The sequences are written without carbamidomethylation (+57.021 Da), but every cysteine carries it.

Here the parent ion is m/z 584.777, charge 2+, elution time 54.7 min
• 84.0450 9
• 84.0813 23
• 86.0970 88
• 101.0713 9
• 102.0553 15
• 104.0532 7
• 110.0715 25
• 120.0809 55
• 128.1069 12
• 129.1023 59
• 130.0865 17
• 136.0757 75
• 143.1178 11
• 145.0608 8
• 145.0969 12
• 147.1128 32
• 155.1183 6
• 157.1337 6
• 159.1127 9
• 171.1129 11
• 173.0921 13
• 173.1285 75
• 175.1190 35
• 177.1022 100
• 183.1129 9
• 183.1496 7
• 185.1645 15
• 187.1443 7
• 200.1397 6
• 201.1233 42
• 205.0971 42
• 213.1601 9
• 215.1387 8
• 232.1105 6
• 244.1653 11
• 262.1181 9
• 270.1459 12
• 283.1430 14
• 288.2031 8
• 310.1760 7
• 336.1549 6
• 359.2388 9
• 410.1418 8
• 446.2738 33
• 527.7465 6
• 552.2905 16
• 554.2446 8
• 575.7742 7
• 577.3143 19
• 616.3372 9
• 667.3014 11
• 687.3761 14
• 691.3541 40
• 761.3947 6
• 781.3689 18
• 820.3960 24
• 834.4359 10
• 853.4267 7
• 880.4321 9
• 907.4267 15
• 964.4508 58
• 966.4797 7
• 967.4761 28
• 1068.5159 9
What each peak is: 84.0450 is imm(E-18) | 86.0970 is imm(L/I) | 102.0553 is imm(E) | 104.0532 is imm(M) | 120.0809 is imm(F) | 145.0608 is internal-GS | 175.1190 is y(1) | 177.1022 is a(2) | 205.0971 is b(2) | 262.1181 is b(3) | 288.2031 is y(2) | 359.2388 is y(3) | 446.2738 is y(4) | 575.7742 is p-18^2 | 577.3143 is y(5) | 691.3541 is y(6) | 820.3960 is y(7) | 907.4267 is y(8) | 964.4508 is y(9)
ID: GFGSENMSAIR
Estimated probability: 0.99
PTMs: none; Elemental formula: C48H77N15O17S; Calculated monoisotopic mass: 1167.5343 Da; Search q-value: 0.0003; Measured neutral mass: 1167.539 Da

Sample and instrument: The digesting enzyme was trypsin.